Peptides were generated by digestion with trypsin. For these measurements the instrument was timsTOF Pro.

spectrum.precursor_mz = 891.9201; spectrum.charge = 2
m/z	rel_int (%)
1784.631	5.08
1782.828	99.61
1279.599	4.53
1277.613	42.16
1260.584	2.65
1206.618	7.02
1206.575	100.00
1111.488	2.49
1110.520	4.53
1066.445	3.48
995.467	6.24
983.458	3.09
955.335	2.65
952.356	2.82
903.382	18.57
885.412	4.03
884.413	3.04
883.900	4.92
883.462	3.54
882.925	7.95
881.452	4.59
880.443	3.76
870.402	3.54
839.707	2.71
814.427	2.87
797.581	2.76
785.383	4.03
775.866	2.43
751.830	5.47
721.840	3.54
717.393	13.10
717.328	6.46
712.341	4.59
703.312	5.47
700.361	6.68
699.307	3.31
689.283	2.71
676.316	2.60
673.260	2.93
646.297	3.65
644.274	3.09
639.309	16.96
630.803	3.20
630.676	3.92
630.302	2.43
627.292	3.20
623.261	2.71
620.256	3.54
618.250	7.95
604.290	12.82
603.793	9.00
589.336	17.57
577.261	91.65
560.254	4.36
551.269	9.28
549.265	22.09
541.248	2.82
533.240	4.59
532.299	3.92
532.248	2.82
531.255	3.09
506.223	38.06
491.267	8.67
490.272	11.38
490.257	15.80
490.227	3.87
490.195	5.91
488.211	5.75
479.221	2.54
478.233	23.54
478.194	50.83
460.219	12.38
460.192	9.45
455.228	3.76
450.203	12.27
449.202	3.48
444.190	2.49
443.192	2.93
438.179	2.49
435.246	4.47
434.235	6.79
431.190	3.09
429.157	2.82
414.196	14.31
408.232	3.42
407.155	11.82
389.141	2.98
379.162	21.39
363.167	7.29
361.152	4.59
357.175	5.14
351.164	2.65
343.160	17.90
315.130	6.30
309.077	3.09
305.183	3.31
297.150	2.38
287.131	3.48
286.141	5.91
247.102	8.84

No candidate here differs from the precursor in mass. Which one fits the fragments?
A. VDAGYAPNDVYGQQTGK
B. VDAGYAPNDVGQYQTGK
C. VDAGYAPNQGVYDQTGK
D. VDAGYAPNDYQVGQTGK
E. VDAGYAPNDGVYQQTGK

Option D. Matched b and y fragment ions: 12 for A, 12 for B, 10 for C, 16 for D and 12 for E.

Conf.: firm
Fragment matches:
286.141 b3
305.183 y3
343.160 b4
363.167 internal AGYA
407.155 internal DYQ
488.211 b5-18
490.195 internal PNDY
490.257 y5
506.223 b5
549.265 a6
577.261 b6
589.336 y6
603.793 y11^2
604.290 y11^2 isotope
618.250 internal PNDYQ
630.302 y12-18^2
630.803 y12-17^2
639.309 y12^2
700.361 y7-17
712.341 y13-17^2
717.393 y7
775.866 y15-18^2
880.443 y8
882.925 parent-18^2
903.382 b9
995.467 y9
1066.445 b10
1206.575 y11
1260.584 y12-17
1277.613 y12
1782.828 parent